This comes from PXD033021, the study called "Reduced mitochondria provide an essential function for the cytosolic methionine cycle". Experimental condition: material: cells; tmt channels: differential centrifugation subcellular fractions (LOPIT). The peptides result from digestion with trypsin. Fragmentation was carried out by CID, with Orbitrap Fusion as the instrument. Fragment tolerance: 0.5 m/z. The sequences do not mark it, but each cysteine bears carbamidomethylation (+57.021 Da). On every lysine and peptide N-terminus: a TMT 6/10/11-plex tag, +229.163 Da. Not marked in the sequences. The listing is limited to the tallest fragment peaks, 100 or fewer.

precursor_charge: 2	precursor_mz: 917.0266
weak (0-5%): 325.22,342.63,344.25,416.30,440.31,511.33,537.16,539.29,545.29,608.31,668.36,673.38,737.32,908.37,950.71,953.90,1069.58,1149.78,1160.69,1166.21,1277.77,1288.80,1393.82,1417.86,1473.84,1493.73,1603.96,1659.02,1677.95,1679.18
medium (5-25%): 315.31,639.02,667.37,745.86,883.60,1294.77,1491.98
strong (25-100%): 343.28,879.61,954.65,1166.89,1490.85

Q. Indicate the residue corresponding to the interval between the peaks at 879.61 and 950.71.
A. The gap comes to 71.10. The residue that fits is alanine (A), residue mass 71.04.

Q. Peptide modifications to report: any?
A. Negative.

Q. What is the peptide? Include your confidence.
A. IPVQPDAPIQEQLR
Conf.: near certain, 99%

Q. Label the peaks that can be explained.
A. y3 (416.30), y5 (673.38), y7 (883.60), y8 (954.65), y10 (1166.89), y11 (1294.77), y13 (1490.85), y13 2+ (745.86), b1 (343.28), b3 (539.29), b4 (667.37), b6 (879.61), b7 (950.71), b10 (1288.80), b11 (1417.86), b13 (1659.02), y11-NH3 (1277.77), y11-H2O 2+ (639.02), y13-NH3 (1473.84), a1 (315.31), precursor-H2O 2+ (908.37), b4 iso1 (668.36), y13 iso1 (1491.98)

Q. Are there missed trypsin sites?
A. None present.

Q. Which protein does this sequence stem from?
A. Beta-alanine synthase (PAPYR_7641, A0ABQ8UCJ0), residues 84 to 97.

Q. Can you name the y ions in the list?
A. y3, y5, y7, y8, y10, y11 and y13.